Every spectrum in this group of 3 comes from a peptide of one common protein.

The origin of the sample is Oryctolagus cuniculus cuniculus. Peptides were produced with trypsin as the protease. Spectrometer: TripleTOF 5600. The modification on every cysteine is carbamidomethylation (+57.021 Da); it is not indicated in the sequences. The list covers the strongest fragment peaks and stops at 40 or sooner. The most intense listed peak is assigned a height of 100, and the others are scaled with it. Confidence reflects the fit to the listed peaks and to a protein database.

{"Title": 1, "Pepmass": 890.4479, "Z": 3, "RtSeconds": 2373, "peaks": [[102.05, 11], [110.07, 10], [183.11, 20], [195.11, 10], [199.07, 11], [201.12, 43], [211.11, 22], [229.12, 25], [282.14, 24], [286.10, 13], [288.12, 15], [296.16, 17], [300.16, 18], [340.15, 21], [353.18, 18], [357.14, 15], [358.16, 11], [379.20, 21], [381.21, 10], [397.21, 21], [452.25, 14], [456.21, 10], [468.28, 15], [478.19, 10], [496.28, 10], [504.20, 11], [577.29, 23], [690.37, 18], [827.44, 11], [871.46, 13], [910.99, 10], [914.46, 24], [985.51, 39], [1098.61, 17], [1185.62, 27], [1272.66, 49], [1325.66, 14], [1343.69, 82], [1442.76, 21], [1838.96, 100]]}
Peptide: EVESSAEVPPTTVASSLASHITATER
Confidence: near certain
Next best: nothing close
Ion assignments:
577.29  y5
690.37  y6
827.44  y7
914.46  y8
985.51  y9
1098.61  y10
1185.62  y11
1272.66  y12
1343.69  y13
1442.76  y14
871.46  y17^2
1838.96  y18
229.12  b2
358.16  b3
1325.66  y13-H2O
910.99  y18-H2O^2
211.11  b2-H2O
340.15  b3-H2O
102.05  a1
201.12  a2
195.11  PP internal
282.14  AEV-H2O internal
288.12  SAE internal
296.16  PPT internal
300.16  AEV internal
397.21  AEVP internal
496.28  PPTTV internal
110.07  imm H

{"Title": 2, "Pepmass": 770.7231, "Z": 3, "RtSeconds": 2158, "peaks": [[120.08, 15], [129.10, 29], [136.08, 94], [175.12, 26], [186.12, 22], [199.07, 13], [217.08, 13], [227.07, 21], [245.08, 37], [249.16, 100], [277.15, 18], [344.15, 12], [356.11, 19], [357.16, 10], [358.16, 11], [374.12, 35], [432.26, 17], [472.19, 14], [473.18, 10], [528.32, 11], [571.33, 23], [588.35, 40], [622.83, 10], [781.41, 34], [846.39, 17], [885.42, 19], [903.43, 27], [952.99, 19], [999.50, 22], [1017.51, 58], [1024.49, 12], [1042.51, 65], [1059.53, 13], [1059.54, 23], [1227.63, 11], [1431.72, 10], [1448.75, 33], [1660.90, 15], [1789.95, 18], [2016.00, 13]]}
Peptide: YIEDEVLGFGKPVCDSLGRR
Confidence: near certain
Next best: nothing close
Ion assignments:
175.12  y1
588.35  y5
1059.54  y9
622.83  y11^2
1448.75  y13
781.41  y14^2
1660.90  y15
1789.95  y16
952.99  y17^2
1017.51  y18^2
277.15  b2
571.33  y5-NH3
846.39  y7-NH3
1042.51  y9-NH3
1227.63  y11-NH3
1431.72  y13-NH3
2016.00  y18-H2O
1059.53  b19-H2O^2
249.16  a2
186.12  GK internal
217.08  ED-CO internal
227.07  ED-H2O internal
245.08  ED internal
344.15  DEV internal
356.11  EDE-H2O internal
357.16  PVC internal
358.16  IED internal
374.12  EDE internal
472.19  PVCD internal
473.18  EDEV internal
120.08  imm F
136.08  imm Y

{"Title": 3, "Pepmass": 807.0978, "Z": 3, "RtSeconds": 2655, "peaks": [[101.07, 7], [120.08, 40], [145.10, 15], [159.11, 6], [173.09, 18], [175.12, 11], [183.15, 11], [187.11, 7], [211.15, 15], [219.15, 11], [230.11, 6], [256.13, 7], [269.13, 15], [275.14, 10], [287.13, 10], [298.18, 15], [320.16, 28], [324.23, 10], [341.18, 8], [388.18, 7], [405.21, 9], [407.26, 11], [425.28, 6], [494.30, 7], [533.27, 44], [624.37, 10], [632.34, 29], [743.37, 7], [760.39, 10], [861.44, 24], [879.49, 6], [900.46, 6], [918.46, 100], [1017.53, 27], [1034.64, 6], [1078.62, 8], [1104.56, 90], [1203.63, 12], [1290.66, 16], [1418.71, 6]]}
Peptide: TAFVSPLLTAQSVSVGTQVGATER
Confidence: near certain
Next best: nothing close
Ion assignments:
175.12  y1
405.21  y3
533.27  y5
632.34  y6
760.39  y7
861.44  y8
918.46  y9
1017.53  y10
1104.56  y11
1203.63  y12
1290.66  y13
1418.71  y14
173.09  b2
320.16  b3
287.13  y2-NH3
388.18  y3-NH3
230.11  y4-NH3^2
743.37  y7-NH3
900.46  y9-H2O
145.10  a2
159.11  VS-CO internal
183.15  PL-CO internal
187.11  VS internal
211.15  PL internal
298.18  SPL internal
324.23  PLL internal
425.28  PLLT internal
624.37  PLLTAQ internal
101.07  imm Q
120.08  imm F

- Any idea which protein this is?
  Acrosin-binding protein (ACRBP, G1SKA8).

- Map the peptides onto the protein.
  EVESSAEVPPTTVASSLASHITATER (137-162), YIEDEVLGFGKPVCDSLGRR (342-361), TAFVSPLLTAQSVSVGTQVGATER (396-419).

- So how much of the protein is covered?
  The covered part amounts to 70 of 537 residues (13%).